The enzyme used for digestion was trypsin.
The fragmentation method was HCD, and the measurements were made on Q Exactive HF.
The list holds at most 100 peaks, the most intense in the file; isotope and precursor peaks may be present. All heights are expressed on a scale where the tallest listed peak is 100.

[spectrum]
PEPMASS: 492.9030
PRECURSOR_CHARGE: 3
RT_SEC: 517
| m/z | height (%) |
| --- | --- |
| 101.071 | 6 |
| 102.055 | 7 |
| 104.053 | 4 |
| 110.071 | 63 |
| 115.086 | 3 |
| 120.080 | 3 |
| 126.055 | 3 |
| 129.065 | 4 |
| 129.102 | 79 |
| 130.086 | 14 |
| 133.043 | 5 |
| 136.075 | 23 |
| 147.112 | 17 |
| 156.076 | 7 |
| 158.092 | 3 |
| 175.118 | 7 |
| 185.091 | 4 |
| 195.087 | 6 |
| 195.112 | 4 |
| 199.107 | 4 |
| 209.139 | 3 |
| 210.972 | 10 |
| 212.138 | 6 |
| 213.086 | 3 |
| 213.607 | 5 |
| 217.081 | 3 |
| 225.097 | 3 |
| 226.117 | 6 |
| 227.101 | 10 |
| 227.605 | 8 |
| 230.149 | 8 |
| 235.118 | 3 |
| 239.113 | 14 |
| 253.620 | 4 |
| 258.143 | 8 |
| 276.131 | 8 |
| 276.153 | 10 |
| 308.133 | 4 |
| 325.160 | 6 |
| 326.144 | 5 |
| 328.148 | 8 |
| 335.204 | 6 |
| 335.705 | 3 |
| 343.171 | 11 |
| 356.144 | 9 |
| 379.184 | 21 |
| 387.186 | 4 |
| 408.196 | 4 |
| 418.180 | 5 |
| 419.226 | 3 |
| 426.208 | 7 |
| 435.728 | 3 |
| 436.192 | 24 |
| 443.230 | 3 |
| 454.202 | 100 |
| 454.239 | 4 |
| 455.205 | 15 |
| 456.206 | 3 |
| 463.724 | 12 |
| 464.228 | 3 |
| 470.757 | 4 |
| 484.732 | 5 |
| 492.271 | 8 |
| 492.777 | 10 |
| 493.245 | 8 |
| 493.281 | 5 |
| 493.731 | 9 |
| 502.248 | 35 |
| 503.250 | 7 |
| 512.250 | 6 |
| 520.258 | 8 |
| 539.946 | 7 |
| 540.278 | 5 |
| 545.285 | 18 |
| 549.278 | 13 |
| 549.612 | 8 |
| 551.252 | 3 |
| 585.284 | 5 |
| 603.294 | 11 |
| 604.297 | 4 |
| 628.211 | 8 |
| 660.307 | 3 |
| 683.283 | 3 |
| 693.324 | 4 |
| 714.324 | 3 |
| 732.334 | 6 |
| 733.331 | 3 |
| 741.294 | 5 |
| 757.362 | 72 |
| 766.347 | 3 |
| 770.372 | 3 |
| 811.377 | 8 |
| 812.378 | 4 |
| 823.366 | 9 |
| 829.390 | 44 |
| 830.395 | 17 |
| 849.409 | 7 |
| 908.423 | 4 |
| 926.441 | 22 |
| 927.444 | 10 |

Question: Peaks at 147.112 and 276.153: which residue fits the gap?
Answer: The residue mass of glutamate (E) is 129.043, which matches the gap of 129.041.

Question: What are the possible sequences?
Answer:
  HTSQPPPETPEEK (prob. 99%)

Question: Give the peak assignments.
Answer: Imm-Q 101.071; Imm-E 102.055; Imm-H 110.071; y1-H2O 129.102; y1-NH3 130.086; y1 147.112; internal PP 195.112; internal TP 199.107; internal QP 226.117; internal PE 227.101; b2 239.113; y2-H2O 258.143; b5²⁺ 276.131; y2 276.153; b3-H2O 308.133; b3 326.144; internal PET 328.148; internal PEE 356.144; y3-H2O 387.186; a4 426.208; b4-H2O 436.192; b4 454.202; b4 M+1 455.205; b4 M+2 456.206; y8²⁺ 463.724; y8²⁺ M+1 464.228; y4 502.248; y4 M+1 503.250; y9²⁺ 512.250; b5 551.252; y5-H2O 585.284; y5 603.294; y5 M+1 604.297; internal PETPEE 683.283; y6-H2O 714.324; y6 732.334; y6 M+1 733.331; y7-H2O 811.377; y7-H2O M+1 812.378; y7 829.390; y7 M+1 830.395; y8-H2O 908.423; y8 926.441; y8 M+1 927.444

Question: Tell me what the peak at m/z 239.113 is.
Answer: m/z 239.113 is b2: the first 2 residues (HT), charge 1+.

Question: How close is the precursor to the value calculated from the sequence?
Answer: The theoretical m/z is 492.9037, which gives an error of -1.4 ppm.